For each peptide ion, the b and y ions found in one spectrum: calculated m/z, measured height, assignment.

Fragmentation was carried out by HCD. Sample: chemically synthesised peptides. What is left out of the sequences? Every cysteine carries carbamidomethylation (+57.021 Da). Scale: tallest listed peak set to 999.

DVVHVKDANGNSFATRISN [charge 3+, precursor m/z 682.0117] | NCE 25
mz=133.061 int=264 (y1)
mz=215.103 int=279 (b2)
mz=220.093 int=180 (y2)
mz=314.171 int=65 (b3)
mz=331.185 int=16 (y6 2+)
mz=333.177 int=58 (y3)
mz=404.719 int=65 (y7 2+)
mz=432.732 int=14 (b8 2+)
mz=448.235 int=27 (y8 2+)
mz=451.230 int=190 (b4)
mz=489.278 int=96 (y4)
mz=489.754 int=44 (b9 2+)
mz=505.257 int=23 (y9 2+)
mz=518.265 int=76 (b10 2+)
mz=533.767 int=20 (y10 2+)
mz=550.298 int=160 (b5)
mz=575.286 int=201 (b11 2+)
mz=590.326 int=412 (y5)
mz=590.789 int=25 (y11 2+)
mz=618.802 int=267 (b12 2+)
mz=626.307 int=54 (y12 2+)
mz=661.363 int=999 (y6)
mz=683.821 int=191 (y13 2+)
mz=692.336 int=138 (b13 2+)
mz=727.855 int=81 (b14 2+)
mz=747.868 int=122 (y14 2+)
mz=793.420 int=40 (b7)
mz=797.403 int=165 (y15 2+)
mz=808.431 int=513 (y7)
mz=856.429 int=58 (b16 2+)
mz=864.457 int=58 (b8)
mz=865.932 int=295 (y16 2+)
mz=895.463 int=366 (y8)
mz=912.971 int=144 (b17 2+)
mz=915.466 int=92 (y17 2+)
mz=956.487 int=125 (b18 2+)
mz=978.500 int=55 (b9)
mz=1009.506 int=78 (y9)
mz=1035.522 int=41 (b10)
mz=1066.528 int=75 (y10)
mz=1149.565 int=37 (b11)
mz=1236.597 int=22 (b12)

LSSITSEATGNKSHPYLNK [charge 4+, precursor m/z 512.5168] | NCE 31
mz=147.113 int=190 (y1)
mz=201.123 int=424 (b2)
mz=261.156 int=214 (y2)
mz=288.155 int=42 (b3)
mz=317.682 int=167 (y5 2+)
mz=374.240 int=102 (y3)
mz=515.927 int=101 (y14 3+)
mz=549.609 int=111 (y15 3+)
mz=579.307 int=156 (y10 2+)
mz=616.315 int=32 (y17 3+)
mz=629.831 int=284 (y11 2+)
mz=634.356 int=404 (y5)
mz=665.349 int=454 (y12 2+)
mz=729.870 int=279 (y13 2+)
mz=771.415 int=48 (y6)
mz=773.386 int=745 (y14 2+)
mz=823.910 int=999 (y15 2+)
mz=858.447 int=104 (y7)
mz=880.452 int=86 (y16 2+)
mz=1157.606 int=41 (y10)

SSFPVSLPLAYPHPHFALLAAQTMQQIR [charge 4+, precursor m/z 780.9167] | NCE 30
mz=175.071 int=94 (b2)
mz=175.119 int=239 (y1)
mz=288.203 int=178 (y2)
mz=322.140 int=37 (b3)
mz=416.262 int=183 (y3)
mz=419.193 int=83 (b4)
mz=452.737 int=35 (y7 2+)
mz=544.320 int=546 (y4)
mz=605.293 int=32 (b6)
mz=675.361 int=609 (y5)
mz=776.408 int=999 (y6)
mz=814.440 int=47 (y14 2+)
mz=862.967 int=42 (y15 2+)
mz=904.467 int=631 (y7)
mz=933.842 int=42 (y25 3+)
mz=975.504 int=334 (y8)
mz=980.023 int=183 (y17 2+)
mz=981.517 int=36 (b18 2+)
mz=1046.541 int=291 (y9)
mz=1061.554 int=88 (y18 2+)
mz=1097.073 int=45 (y19 2+)
mz=1159.625 int=96 (y10)
mz=1202.141 int=649 (y21 2+)
mz=1258.683 int=36 (y22 2+)
mz=1302.199 int=147 (y23 2+)

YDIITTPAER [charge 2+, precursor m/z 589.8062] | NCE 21
mz=175.119 int=13 (y1)
mz=279.098 int=300 (b2)
mz=304.162 int=3 (y2)
mz=337.677 int=2 (y6 2+)
mz=375.199 int=5 (y3)
mz=392.182 int=657 (b3)
mz=394.219 int=13 (y7 2+)
mz=450.761 int=150 (y8 2+)
mz=472.251 int=278 (y4)
mz=505.266 int=229 (b4)
mz=508.275 int=6 (y9 2+)
mz=573.299 int=309 (y5)
mz=606.313 int=83 (b5)
mz=674.347 int=999 (y6)
mz=707.361 int=28 (b6)
mz=787.431 int=475 (y7)
mz=900.515 int=125 (y8)
mz=1004.494 int=1 (b9)
mz=1015.542 int=33 (y9)

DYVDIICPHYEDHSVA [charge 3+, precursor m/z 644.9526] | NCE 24
mz=189.123 int=68 (y2)
mz=279.098 int=674 (b2)
mz=378.166 int=184 (b3)
mz=493.193 int=117 (b4)
mz=527.733 int=63 (y9 2+)
mz=607.748 int=287 (y10 2+)
mz=664.290 int=449 (y11 2+)
mz=720.832 int=245 (y12 2+)
mz=778.346 int=999 (y13 2+)
mz=827.880 int=789 (y14 2+)
mz=1054.459 int=121 (y9)

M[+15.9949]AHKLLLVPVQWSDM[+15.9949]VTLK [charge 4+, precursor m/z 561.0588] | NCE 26
mz=147.113 int=124 (y1)
mz=219.080 int=53 (b2)
mz=260.197 int=77 (y2)
mz=361.245 int=99 (y3)
mz=405.207 int=84 (y7 2+)
mz=412.247 int=89 (b7 2+)
mz=416.250 int=52 (b11 3+)
mz=460.313 int=73 (y4)
mz=461.781 int=898 (b8 2+)
mz=498.247 int=179 (y8 2+)
mz=510.307 int=742 (b9 2+)
mz=559.841 int=999 (b10 2+)
mz=562.276 int=50 (y9 2+)
mz=607.348 int=96 (y5)
mz=623.871 int=937 (b11 2+)
mz=660.337 int=118 (y11 2+)
mz=698.731 int=113 (y18 3+)
mz=716.910 int=70 (b12 2+)
mz=722.375 int=476 (y6)
mz=809.407 int=814 (y7)
mz=823.486 int=102 (b7)
mz=922.554 int=360 (b8)
mz=995.487 int=706 (y8)

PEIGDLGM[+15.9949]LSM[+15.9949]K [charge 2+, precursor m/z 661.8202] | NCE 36
mz=147.113 int=61 (y1)
mz=227.103 int=999 (b2)
mz=294.148 int=63 (y2)
mz=340.187 int=77 (b3)
mz=381.180 int=109 (y3)
mz=494.264 int=45 (y4)
mz=512.235 int=71 (b5)
mz=682.341 int=18 (b7)
mz=698.321 int=74 (y6)
mz=811.405 int=44 (y7)
mz=829.376 int=21 (b8)
mz=926.432 int=16 (y8)
mz=983.454 int=86 (y9)
mz=1096.538 int=45 (y10)
mz=1225.580 int=13 (y11)

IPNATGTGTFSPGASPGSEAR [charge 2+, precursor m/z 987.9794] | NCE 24
mz=175.119 int=77 (y1)
mz=211.144 int=81 (b2)
mz=246.156 int=130 (y2)
mz=325.187 int=113 (b3)
mz=375.199 int=40 (y3)
mz=396.224 int=257 (b4)
mz=462.231 int=33 (y4)
mz=497.272 int=242 (b5)
mz=519.252 int=30 (y5)
mz=554.293 int=96 (b6)
mz=616.305 int=569 (y6)
mz=655.341 int=129 (b7)
mz=703.337 int=304 (y7)
mz=712.362 int=70 (b8)
mz=774.374 int=85 (y8)
mz=790.371 int=34 (y17 2+)
mz=813.410 int=82 (b9)
mz=825.890 int=20 (y18 2+)
mz=831.396 int=55 (y9)
mz=882.911 int=67 (y19 2+)
mz=928.448 int=999 (y10)
mz=931.437 int=434 (y20 2+)
mz=960.479 int=126 (b10)
mz=1015.480 int=484 (y11)
mz=1047.510 int=213 (b11)
mz=1162.549 int=233 (y12)
mz=1263.596 int=108 (y13)
mz=1272.622 int=59 (b14)
mz=1320.618 int=287 (y14)
mz=1359.654 int=94 (b15)
mz=1421.666 int=114 (y15)
mz=1478.687 int=295 (y16)
mz=1579.735 int=160 (y17)
mz=1650.772 int=57 (y18)
mz=1764.815 int=38 (y19)

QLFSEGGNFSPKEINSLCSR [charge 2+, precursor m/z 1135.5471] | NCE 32
mz=175.119 int=214 (y1)
mz=242.150 int=289 (b2)
mz=262.151 int=193 (y2)
mz=389.218 int=201 (b3)
mz=422.182 int=318 (y3)
mz=535.266 int=93 (y4)
mz=602.311 int=73 (y10 2+)
mz=622.298 int=96 (y5)
mz=736.341 int=557 (y6)
mz=767.880 int=70 (b14 2+)
mz=833.404 int=265 (y15 2+)
mz=849.425 int=423 (y7)
mz=941.442 int=252 (y17 2+)
mz=978.467 int=374 (y8)
mz=1014.976 int=231 (y18 2+)
mz=1106.562 int=84 (y9)
mz=1203.615 int=999 (y10)
mz=1290.647 int=398 (y11)
mz=1437.715 int=153 (y12)
mz=1665.801 int=70 (y15)